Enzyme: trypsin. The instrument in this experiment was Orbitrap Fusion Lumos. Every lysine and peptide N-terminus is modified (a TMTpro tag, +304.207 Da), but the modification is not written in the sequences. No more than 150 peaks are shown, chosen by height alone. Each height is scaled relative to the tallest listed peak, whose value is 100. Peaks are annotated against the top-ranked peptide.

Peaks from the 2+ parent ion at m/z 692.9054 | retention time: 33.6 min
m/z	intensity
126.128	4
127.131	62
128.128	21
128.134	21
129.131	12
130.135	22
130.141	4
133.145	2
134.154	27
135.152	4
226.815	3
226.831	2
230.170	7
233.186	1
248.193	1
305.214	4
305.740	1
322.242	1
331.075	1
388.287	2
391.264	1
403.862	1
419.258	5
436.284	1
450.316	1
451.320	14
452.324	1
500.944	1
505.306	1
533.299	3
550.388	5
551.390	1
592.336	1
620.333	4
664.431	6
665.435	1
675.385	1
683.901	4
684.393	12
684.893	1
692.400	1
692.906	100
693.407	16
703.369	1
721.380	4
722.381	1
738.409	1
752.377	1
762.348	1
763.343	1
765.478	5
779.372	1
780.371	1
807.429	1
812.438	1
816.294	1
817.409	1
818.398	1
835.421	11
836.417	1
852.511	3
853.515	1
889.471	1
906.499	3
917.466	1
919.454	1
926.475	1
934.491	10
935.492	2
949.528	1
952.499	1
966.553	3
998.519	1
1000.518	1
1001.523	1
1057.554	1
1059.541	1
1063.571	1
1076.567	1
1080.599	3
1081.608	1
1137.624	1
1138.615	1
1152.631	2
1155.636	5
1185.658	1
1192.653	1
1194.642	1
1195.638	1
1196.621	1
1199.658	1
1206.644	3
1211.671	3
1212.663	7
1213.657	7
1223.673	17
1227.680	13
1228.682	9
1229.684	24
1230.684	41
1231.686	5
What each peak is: 451.320 y1+, 550.388 y2+, 664.431 y3+, 765.478 y4+, 852.511 y5+, 966.553 y6+, 419.258 b1+, 533.299 b2+, 620.333 b3+, 721.380 b4+, 835.421 b5+, 934.491 b6+, 949.528 y6-NH3+, 703.369 b4-H2O+, 817.409 b5-H2O+, 818.398 b5-NH3+, 917.466 b6-NH3+, 391.264 a1+, 505.306 a2+, 592.336 a3+, 807.429 a5+, 906.499 a6+, 683.901 prec-H2O++, 684.393 prec-NH3++, 692.906 prec++, 305.214 tag ion, 126.128 tag reporter, 127.131 tag reporter, 128.128 tag reporter, 128.134 tag reporter, 129.131 tag reporter, 130.135 tag reporter, 130.141 tag reporter, 133.145 tag reporter, 134.154 tag reporter, 135.152 tag reporter, 452.324 y1+ 13C, 551.390 y2+ 13C, 665.435 y3+ 13C, 684.893 prec-NH3++ 13C, 693.407 prec++ 13C, 722.381 b4+ 13C, 853.515 y5+ 13C, 935.492 b6+ 13C
Call: NNSTNVK (prob. 99%)
Modified residues: only the fixed ones
Elemental formula: C46[13C]14H103N13[15N]4O19
Theoretical neutral mass: 1383.7967 Da
Precursor mass error: -0.3 ppm
Share of listed intensity explained: 69%
Bonds covered: 6 of 6
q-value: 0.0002
Neutral mass: 1383.796 Da
Residues whose order the peaks leave open: none